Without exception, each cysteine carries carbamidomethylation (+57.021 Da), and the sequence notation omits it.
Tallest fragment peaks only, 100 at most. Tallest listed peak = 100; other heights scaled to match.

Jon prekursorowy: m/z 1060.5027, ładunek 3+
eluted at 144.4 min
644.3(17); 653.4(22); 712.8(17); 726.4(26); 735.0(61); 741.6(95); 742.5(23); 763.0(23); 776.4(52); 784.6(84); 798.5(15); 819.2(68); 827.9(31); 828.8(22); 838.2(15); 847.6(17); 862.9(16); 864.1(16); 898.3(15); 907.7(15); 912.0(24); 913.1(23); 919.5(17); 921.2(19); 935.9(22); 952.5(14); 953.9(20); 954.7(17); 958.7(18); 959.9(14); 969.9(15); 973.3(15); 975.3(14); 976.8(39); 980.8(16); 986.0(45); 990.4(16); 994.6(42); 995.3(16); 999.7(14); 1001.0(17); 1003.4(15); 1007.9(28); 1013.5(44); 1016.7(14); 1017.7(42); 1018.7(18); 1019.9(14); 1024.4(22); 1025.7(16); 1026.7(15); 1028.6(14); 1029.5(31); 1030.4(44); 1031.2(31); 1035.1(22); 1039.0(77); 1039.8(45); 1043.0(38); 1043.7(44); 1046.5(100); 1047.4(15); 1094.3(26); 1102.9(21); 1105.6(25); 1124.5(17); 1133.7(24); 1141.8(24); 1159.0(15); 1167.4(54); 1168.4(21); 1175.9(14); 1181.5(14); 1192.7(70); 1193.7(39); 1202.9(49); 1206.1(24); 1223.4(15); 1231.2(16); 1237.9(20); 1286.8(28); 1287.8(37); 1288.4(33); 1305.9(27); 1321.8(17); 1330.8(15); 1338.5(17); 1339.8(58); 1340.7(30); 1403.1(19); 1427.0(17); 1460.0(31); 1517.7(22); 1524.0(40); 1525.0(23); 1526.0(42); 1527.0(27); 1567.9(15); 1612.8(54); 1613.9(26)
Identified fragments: 776.4 (y(7)); 847.6 (y(8) +A); 976.8 (y(9) +E); 1105.6 (y(10) +E); 1192.7 (y(11) +S); 1339.8 (y(12) +F); 1526.0 (y(13) +W); 1612.8 (y(14) +S); 1427.0 (y(24)²⁺); 735.0 (b(12)²⁺); 1567.9 (b(13) +V); 784.6 (b(13)²⁺); 827.9 (b(14)²⁺ +S); 921.2 (b(15)²⁺ +W); 1102.9 (b(18)²⁺ +FSE); 1167.4 (b(19)²⁺ +E); 1202.9 (b(20)²⁺ +A); 1231.2 (b(21)²⁺ +G); 1287.8 (b(22)²⁺ +L); 1338.5 (b(23)²⁺ +T); 1403.1 (b(24)²⁺ +E); 1460.0 (b(25)²⁺ +N); 1517.7 (b(26)²⁺ +D); 994.6 (b(16)²⁺ or y(25)³⁺); 1305.9 (y(22)²⁺ or b(11)); 1193.7 (y(11)+i); 1340.7 (y(12)+i); 1527.0 (y(13)+i); 1613.9 (y(14)+i)
Proposed peptides:
1. [+43.0058]-GVQIEHRNLTNYVSWFSEEAGLTENDK [low]
Neutral mass: 3178.486 Da

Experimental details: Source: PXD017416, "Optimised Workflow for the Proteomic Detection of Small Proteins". The sample was taken from Bacillus subtilis subsp. subtilis str. 168. Sample conditions: strain: 168 trp+; material: cells; extract: Lys-C digest; method: LTQ Orbitrap Elite, CID. Ions fragmented via CID. Fragment m/z values are accurate only to about 0.5.